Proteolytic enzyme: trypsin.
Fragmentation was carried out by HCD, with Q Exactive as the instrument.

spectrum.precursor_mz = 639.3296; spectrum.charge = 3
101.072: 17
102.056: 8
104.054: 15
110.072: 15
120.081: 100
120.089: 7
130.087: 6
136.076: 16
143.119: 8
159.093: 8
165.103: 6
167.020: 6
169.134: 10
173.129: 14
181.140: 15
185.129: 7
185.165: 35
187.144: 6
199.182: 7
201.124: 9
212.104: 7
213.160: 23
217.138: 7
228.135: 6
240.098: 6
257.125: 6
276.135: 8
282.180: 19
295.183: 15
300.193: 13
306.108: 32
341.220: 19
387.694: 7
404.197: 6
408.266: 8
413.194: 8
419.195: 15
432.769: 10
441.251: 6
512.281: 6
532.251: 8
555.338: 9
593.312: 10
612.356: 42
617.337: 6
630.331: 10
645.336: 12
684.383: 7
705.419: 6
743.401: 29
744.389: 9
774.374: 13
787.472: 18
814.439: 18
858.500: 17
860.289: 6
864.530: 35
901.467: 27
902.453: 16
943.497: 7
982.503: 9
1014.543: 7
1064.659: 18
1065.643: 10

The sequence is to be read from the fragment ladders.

Neutral mass 1914.967 Da (precursor m/z 639.3296, 3+).

Stepping through the y ions from the C-terminus, beginning from water plus a proton (19.018):
y1 181.140: +162.122 = R(+6.02)
y2 295.183: +114.043 = N
y3 408.266: +113.083 = L/I
y4 555.338: +147.072 = F
y5 612.356: +57.018 = G
y6 743.401: +131.045 = M
y7 814.439: +71.038 = A
y8 901.467: +87.028 = S
y9 1014.543: +113.076 = L/I
Beyond the last y ion, up to the whole peptide (MH+): 901.43 = a stretch of undetermined residues

b series (read from the N-terminus; start 1.007, a proton):
b2 276.135: +275.128 = a gap (could be F + Q, or K + M(+15.99), in either order)
b3 404.197: +128.062 = Q
b4 532.251: +128.054 = Q
b5 645.336: +113.085 = L/I
b6 774.374: +129.038 = E

From b 774.374, y 1014.543 and the neutral mass: 128.06 = Q

Putting the steps together: [gap 275.128]QQLEQLSAMGFLNR[+6.0201]. This is not a full sequence. I and L are not distinguished.

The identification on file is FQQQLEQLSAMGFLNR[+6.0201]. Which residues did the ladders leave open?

Gap 275.128 -> FQ (275.127)
Total: 1914.972 Da calculated, 1914.967 Da from the precursor.

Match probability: 0.99
Matched peaks: 101.072: Imm-Q | 102.056: Imm-E | 104.054: Imm-M | 120.081: Imm-F | 181.140: y_1 | 276.135: b_2 | 295.183: y_2 | 404.197: b_3 | 408.266: y_3 | 532.251: b_4 | 555.338: y_4 | 612.356: y_5 | 645.336: b_5 | 743.401: y_6 | 774.374: b_6 | 814.439: y_7 | 901.467: y_8 | 902.453: b_7 | 1014.543: y_9